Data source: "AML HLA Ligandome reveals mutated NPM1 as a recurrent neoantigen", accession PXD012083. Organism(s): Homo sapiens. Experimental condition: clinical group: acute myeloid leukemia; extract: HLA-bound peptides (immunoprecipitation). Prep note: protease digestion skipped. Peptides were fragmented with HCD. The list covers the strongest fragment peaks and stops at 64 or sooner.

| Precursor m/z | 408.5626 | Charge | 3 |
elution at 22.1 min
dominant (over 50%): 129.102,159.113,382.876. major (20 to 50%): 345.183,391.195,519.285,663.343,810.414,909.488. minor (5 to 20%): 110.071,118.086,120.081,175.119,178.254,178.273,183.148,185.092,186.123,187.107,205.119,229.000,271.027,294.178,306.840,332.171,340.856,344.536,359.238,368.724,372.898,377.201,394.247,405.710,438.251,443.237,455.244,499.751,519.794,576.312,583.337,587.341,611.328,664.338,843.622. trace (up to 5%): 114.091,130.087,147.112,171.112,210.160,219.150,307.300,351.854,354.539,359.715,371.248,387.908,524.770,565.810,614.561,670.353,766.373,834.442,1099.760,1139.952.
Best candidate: SVKVFSGKSER, confident, 99%
Mods: none
Theoretical neutral mass: 1222.6670 Da
Error: -0.8 ppm
Bond coverage: 8 of 10
Organism: Homo sapiens
Precursor neutral mass: 1222.666 Da
Ions assigned: 120.081 -> imm. F, 159.113 -> a2, 175.119 -> y1, 187.107 -> b2, 332.171 -> y6^2+, 391.195 -> y3, 405.710 -> y7^2+, 455.244 -> y8^2+, 519.285 -> y4, 576.312 -> y5, 663.343 -> y6, 810.414 -> y7, 909.488 -> y8